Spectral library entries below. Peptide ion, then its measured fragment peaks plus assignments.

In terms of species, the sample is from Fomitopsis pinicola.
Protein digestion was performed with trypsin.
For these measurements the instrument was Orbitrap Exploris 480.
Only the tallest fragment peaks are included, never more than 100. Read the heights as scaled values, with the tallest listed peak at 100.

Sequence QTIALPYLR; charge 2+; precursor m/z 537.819
<peaks>
(120.081,100)
(129.066,20)
(129.102,46)
(132.080,8)
(136.076,35) = immonium Y
(140.070,10)
(147.113,10)
(152.035,9)
(166.086,43)
(169.061,21)
(175.119,27) = y1
(184.108,14)
(185.093,10)
(186.087,56)
(187.144,18)
(188.459,8)
(194.091,10)
(199.181,16)
(201.124,18)
(207.124,14)
(212.103,23) = b2-H2O
(215.139,11)
(226.551,94)
(227.174,8)
(229.120,10)
(230.113,11) = b2
(235.119,27)
(261.122,9)
(297.192,11)
(299.061,18)
(308.159,12)
(325.187,12) = b3-H2O
(326.172,23) = b3-NH3
(363.176,19)
(364.184,8)
(369.217,10)
(382.203,7)
(396.223,12) = b4-H2O
(397.210,15) = b4-NH3
(416.040,12)
(418.225,9)
(529.314,12)
(548.319,80) = y4
(643.379,18)
(661.400,29) = y5
(695.336,10)
(732.439,53) = y6
(736.371,10)
(744.378,16)
(764.375,29)
(809.416,15)
(814.450,13)
(845.521,51) = y7
(847.512,15)
(864.442,8)
(927.516,8)
</peaks>
Probability: 99%

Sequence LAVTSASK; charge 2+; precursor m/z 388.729
<peaks>
(120.081,28)
(129.066,4)
(129.102,100) = y1-H2O
(130.066,3)
(130.087,28) = y1-NH3
(131.118,7)
(136.076,3)
(143.118,8) = AV-CO internal
(147.113,60) = y1
(157.134,74) = a2
(158.094,5)
(159.092,6)
(166.062,4)
(170.060,7)
(171.113,6) = AV internal
(173.094,3)
(173.129,3) = VT-CO internal
(175.119,22)
(183.112,4) = VT-H2O internal
(185.129,50) = b2
(185.651,8)
(186.089,5)
(197.129,5)
(201.123,6) = VT internal
(209.100,3)
(215.140,11)
(216.136,9) = y2-H2O
(226.551,30)
(234.144,25) = y2
(235.110,4)
(240.135,3)
(242.116,5)
(242.153,6)
(242.186,15)
(251.151,3)
(257.162,5)
(260.198,21)
(270.146,5)
(275.171,8)
(285.202,4)
(288.204,3)
(303.175,3)
(305.182,15) = y3
(307.010,3)
(316.699,9)
(322.181,5)
(341.182,7)
(347.156,3) = TSAS internal
(367.220,4)
(368.707,3)
(370.283,8)
(371.276,3)
(371.842,4)
(374.204,5) = y4-H2O
(385.220,5)
(386.207,7)
(392.216,26) = y4
(412.222,4)
(432.223,3)
(433.229,5)
(475.248,4) = y5-H2O
(493.262,50) = y5
(495.302,3)
(504.277,8)
(513.314,10)
(520.236,5)
(532.296,4)
(533.307,25)
(574.320,6) = y6-H2O
(591.276,9)
(592.331,63) = y6
(644.338,6)
(645.352,10) = y7-H2O
(651.345,4)
(658.345,3)
(661.366,13)
(663.369,47) = y7
</peaks>
Probability: 99%

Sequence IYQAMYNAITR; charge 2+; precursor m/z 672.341
<peaks>
(129.102,9)
(136.076,84) = immonium Y
(174.854,7)
(176.863,6)
(200.104,13) = QA internal
(207.114,26)
(226.551,100)
(235.109,18)
(236.810,7)
(242.150,12)
(249.161,43) = a2
(276.169,11) = y2
(277.155,10) = b2
(292.131,19) = YQ internal
(398.241,13)
(405.211,9) = b3
(525.267,20) = y9-H2O^2
(569.290,7)
(574.325,14) = y5
(712.406,8)
(737.395,35) = y6
(868.433,35) = y7
(939.466,77) = y8
(944.498,7)
(1011.540,15)
(1050.503,13) = b9-H2O
(1067.528,38) = y9
(1230.584,13) = y10
</peaks>
Probability: 99%

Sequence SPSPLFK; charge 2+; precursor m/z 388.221
<peaks>
(120.081,24) = immonium F
(129.103,27) = y1-H2O
(130.087,16) = y1-NH3
(144.949,7)
(147.114,13) = y1
(151.262,8)
(157.096,18) = a2
(175.119,27)
(185.093,13) = b2
(187.145,10)
(217.953,22)
(218.949,15)
(223.065,9)
(226.551,100)
(270.950,31)
(288.917,13)
(292.904,15)
(293.929,18)
(294.182,16) = y2
(294.899,19)
(311.898,14)
(311.938,51)
(312.873,16)
(312.910,24)
(334.669,10)
(344.707,25) = y6^2
(370.886,14)
(382.904,13)
(407.263,11) = y3
(504.320,15) = y4
(591.352,9) = y5
</peaks>
Probability: 99%